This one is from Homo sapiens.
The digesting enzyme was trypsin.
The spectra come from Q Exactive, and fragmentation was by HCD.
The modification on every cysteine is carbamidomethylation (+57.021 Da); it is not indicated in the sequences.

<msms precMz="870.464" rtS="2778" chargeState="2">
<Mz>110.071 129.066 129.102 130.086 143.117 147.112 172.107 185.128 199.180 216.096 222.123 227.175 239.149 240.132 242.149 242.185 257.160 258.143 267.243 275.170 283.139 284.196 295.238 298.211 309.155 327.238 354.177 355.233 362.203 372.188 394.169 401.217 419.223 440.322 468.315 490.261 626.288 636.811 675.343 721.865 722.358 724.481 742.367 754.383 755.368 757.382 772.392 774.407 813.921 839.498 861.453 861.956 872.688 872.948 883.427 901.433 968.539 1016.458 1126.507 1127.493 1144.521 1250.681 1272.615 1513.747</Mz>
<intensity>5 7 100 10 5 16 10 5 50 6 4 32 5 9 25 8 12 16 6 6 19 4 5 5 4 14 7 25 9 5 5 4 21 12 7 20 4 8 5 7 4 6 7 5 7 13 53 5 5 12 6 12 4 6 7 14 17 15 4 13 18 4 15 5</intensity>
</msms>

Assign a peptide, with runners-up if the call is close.
LLAGLKQDEPGQAGSQK
Estimated confidence: very high, 99%

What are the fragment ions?
147.112 (y1+ +K) | 275.170 (y2+ +Q) | 362.203 (y3+ +S) | 419.223 (y4+ +G) | 490.261 (y5+ +A) | 675.343 (y7+ +GQ) | 772.392 (y8+ +P) | 901.433 (y9+ +E) | 1016.458 (y10+ +D) | 1144.521 (y11+ +Q) | 1272.615 (y12+ +K) | 636.811 (y12++) | 721.865 (y14++ +GL) | 1513.747 (y15+ +A) | 757.382 (y15++) | 813.921 (y16++ +L) | 227.175 (b2+ +LL) | 298.211 (b3+ +A) | 355.233 (b4+ +G) | 468.315 (b5+ +L) | 839.498 (b8+ +KQD) | 968.539 (b9+ +E) | 1250.681 (b12+ +PGQ) | 129.102 (y1-H2O+) | 130.086 (y1-NH3+) | 257.160 (y2-H2O+) | 258.143 (y2-NH3+) | 401.217 (y4-H2O+) | 754.383 (y8-H2O+) | 755.368 (y8-NH3+) | 883.427 (y9-H2O+) | 1126.507 (y11-H2O+) | 1127.493 (y11-NH3+) | 199.180 (a2+) | 327.238 (a4+) | 440.322 (a5+) | 861.453 (p-H2O++) | 861.956 (p-NH3++) | 129.066 (internal-AG) | 185.128 (internal-LA) | 216.096 (internal-SQ) | 242.149 (internal-LAG) | 242.185 (internal-LK) | 283.139 (internal-PGQ) | 354.177 (internal-PGQA) | 372.188 (internal-KQD)

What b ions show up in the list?
b2, b3, b4, b5, b8, b9 and b12.